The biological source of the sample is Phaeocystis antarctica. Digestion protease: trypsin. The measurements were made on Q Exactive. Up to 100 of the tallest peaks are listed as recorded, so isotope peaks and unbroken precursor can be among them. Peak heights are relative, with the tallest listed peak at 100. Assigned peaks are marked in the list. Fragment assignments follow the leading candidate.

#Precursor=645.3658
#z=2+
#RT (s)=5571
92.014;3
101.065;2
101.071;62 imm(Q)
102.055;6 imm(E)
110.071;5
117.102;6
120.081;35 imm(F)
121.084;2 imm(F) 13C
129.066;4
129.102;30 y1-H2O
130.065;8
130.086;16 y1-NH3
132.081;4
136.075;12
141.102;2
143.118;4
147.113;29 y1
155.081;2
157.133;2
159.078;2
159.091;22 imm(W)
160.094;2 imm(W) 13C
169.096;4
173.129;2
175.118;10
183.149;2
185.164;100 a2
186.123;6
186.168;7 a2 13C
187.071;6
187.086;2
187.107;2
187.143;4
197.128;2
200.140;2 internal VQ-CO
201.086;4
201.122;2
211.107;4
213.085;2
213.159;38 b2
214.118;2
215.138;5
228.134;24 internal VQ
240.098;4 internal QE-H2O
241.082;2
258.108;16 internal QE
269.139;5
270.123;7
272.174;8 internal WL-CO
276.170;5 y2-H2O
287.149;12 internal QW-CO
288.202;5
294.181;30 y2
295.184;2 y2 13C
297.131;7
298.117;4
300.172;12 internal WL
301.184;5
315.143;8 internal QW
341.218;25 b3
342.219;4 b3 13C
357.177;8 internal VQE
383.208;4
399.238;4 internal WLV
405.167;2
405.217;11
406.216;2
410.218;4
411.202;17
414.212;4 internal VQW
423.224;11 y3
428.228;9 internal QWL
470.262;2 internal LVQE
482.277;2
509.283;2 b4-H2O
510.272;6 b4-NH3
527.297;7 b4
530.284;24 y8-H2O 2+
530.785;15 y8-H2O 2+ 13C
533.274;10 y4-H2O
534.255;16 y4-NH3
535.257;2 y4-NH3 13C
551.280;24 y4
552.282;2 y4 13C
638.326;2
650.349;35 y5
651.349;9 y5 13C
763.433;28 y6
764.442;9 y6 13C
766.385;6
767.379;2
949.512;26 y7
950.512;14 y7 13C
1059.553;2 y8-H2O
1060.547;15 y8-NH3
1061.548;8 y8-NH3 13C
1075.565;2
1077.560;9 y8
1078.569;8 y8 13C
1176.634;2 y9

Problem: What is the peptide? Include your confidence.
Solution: IVQWLVQEFK, probability 99%

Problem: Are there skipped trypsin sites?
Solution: None.